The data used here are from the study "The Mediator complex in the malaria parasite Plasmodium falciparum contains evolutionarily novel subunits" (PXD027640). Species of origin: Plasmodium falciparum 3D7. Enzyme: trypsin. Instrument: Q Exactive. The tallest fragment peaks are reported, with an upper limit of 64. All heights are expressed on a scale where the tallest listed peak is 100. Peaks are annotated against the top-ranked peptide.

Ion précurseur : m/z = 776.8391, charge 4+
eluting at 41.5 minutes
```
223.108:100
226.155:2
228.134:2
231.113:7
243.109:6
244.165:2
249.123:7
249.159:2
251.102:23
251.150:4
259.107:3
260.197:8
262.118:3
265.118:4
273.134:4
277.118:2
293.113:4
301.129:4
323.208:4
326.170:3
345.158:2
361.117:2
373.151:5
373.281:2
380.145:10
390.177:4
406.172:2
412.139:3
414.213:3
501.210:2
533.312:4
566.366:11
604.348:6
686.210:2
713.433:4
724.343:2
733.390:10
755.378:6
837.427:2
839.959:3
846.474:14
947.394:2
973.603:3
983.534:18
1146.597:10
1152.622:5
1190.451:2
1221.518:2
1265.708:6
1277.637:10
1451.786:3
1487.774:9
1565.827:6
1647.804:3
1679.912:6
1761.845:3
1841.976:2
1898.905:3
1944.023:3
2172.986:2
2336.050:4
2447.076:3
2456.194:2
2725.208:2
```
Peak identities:
* 223.108 = a2
* 243.109 = NQ internal
* 249.123 = EF-CO internal
* 251.102 = b2
* 251.150 = HL internal
* 259.107 = EF-H2O internal
* 260.197 = y2
* 262.118 = FN internal
* 265.118 = YE-CO internal
* 273.134 = YH-CO internal
* 277.118 = EF internal
* 293.113 = YE internal
* 301.129 = YH internal
* 345.158 = AC[Carbamidomethyl]I internal
* 361.117 = EAC[Carbamidomethyl] internal
* 373.281 = y3
* 380.145 = b3
* 390.177 = FNQ internal
* 406.172 = NQY internal
* 412.139 = NC[Carbamidomethyl]H internal
* 414.213 = YHL internal
* 533.312 = y4
* 604.348 = y5
* 733.390 = y6
* 846.474 = y7
* 983.534 = y8
* 1146.597 = y9
* 1277.637 = y10
* 1487.774 = y12
* 1647.804 = y13
* 1761.845 = y14
* 1898.905 = y15
* 2172.986 = y17
* 2336.050 = y18
* 2447.076 = y19-NH3
* 2725.208 = y21
Interpretation: SYEFNQYNC[Carbamidomethyl]HNC[Carbamidomethyl]PIMYHLEAC[Carbamidomethyl]ILK, fairly high, 90%
Modified residues: carbamidomethylation on C9, carbamidomethylation on C12 and carbamidomethylation on C21 | Molecular formula: C136H198N36O40S4 | Monoisotopic mass: 3103.3449 Da | Matched intensity: 75% | Source protein: Dolichyl-phosphate-mannose--protein mannosyltransferase, putative (PF3D7_1010700, Q8IJT8)